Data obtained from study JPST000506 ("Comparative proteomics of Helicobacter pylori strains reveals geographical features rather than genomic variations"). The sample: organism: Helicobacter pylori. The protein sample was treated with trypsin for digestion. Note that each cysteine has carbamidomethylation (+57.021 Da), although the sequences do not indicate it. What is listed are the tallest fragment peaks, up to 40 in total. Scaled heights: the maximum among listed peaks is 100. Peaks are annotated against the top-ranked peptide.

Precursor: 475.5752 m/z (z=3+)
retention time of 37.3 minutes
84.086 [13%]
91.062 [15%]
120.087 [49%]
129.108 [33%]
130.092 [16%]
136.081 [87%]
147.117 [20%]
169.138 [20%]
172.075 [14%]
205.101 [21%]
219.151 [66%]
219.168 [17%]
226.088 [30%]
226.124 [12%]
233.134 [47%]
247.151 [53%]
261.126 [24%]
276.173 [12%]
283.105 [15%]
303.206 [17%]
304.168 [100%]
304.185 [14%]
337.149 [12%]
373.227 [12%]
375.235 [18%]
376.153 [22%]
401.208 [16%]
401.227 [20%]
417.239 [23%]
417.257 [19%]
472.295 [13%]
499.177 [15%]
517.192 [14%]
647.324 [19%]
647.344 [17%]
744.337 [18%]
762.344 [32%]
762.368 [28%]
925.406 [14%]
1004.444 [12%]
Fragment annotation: y1 at 147.117; y3 at 303.206; y4 at 417.239; y6 at 647.344; y7 at 762.368; y8 at 925.406; b2 at 247.151; b3 at 304.168; y1-NH3 at 130.092; y7-H2O at 744.337; y9-H2O at 1004.444; a2 at 219.151; a3 at 276.173; PYD internal at 376.153; FGVP internal at 401.227
Matches:
* VFGVPYDTENGVK	0.99
Chemical formula: C65H97N15O21; Monoisotopic mass: 1423.6983 Da; Precursor error: +3.8 ppm; Explained intensity: 43%; Backbone bonds with an ion: 8 of 12; Stretches of unproven order: V1-F2, V4-P5, T8-E9, G11-V12